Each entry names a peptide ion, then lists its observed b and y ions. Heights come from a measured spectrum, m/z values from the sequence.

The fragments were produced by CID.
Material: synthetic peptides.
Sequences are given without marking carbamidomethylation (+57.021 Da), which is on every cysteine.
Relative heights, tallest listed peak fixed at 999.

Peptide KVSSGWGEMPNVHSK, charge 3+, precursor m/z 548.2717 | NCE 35
{186.11, 3} = y3^2,
{228.17, 19} = b2,
{230.13, 4} = b5^2,
{234.14, 66} = y2,
{235.64, 1} = y4^2,
{315.20, 24} = b3,
{323.17, 19} = b6^2,
{341.19, 377} = y6^2,
{351.68, 9} = b7^2,
{371.20, 70} = y3,
{402.23, 53} = b4,
{406.71, 363} = y7^2,
{416.20, 66} = b8^2,
{459.26, 39} = b5,
{470.27, 58} = y4,
{471.23, 38} = y8^2,
{481.72, 70} = b9^2,
{499.74, 92} = y9^2,
{530.25, 132} = b10^2,
{584.32, 67} = y5,
{587.27, 19} = b11^2,
{592.78, 18} = y10^2,
{621.29, 27} = y11^2,
{636.81, 19} = b12^2,
{645.34, 109} = b6,
{664.81, 71} = y12^2,
{681.37, 999} = y6,
{702.36, 63} = b7,
{705.34, 136} = b13^2,
{708.32, 251} = y13^2,
{748.85, 99} = b14^2,
{757.86, 390} = y14^2,
{812.41, 136} = y7,
{831.40, 499} = b8,
{941.45, 15} = y8,
{962.44, 170} = b9,
{998.47, 29} = y9,
{1173.54, 2} = b11,
{1184.55, 4} = y10,
{1272.60, 9} = b12

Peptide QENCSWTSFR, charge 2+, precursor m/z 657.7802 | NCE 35
{258.11, 59} = b2,
{322.19, 169} = y2,
{348.68, 3} = y5^2,
{372.15, 143} = b3,
{392.19, 5} = y6^2,
{409.22, 626} = y3,
{472.21, 32} = y7^2,
{510.27, 999} = y4,
{529.23, 101} = y8^2,
{532.18, 38} = b4,
{593.75, 31} = y9^2,
{619.21, 48} = b5,
{696.35, 469} = y5,
{783.38, 507} = y6,
{805.29, 56} = b6,
{906.34, 28} = b7,
{943.41, 181} = y7,
{993.37, 19} = b8,
{1057.45, 261} = y8,
{1140.44, 20} = b9,
{1186.49, 11} = y9

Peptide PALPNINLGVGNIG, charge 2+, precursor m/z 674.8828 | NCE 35
{282.18, 240} = b3,
{303.17, 15} = y3,
{360.19, 167} = y4,
{379.23, 9} = b4,
{459.26, 65} = y5,
{493.28, 80} = b5,
{516.28, 387} = y6,
{606.36, 999} = b6,
{629.36, 501} = y7,
{720.40, 204} = b7,
{743.40, 832} = y8,
{833.49, 429} = b8,
{856.49, 64} = y9,
{890.51, 92} = b9,
{970.53, 6} = y10,
{989.58, 615} = b10,
{1046.60, 44} = b11,
{1067.58, 348} = y11,
{1160.64, 199} = b12,
{1180.67, 1} = y12,
{1251.71, 1} = y13

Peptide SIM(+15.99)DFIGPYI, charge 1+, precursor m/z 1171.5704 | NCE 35
{348.16, 8} = b3,
{392.22, 76} = y3,
{449.24, 111} = y4,
{463.19, 87} = b4,
{562.32, 357} = y5,
{610.25, 325} = b5,
{709.39, 111} = y6,
{723.34, 999} = b6,
{780.36, 638} = b7,
{824.42, 65} = y7,
{877.41, 49} = b8,
{971.45, 186} = y8,
{1040.48, 704} = b9,
{1084.54, 3} = y9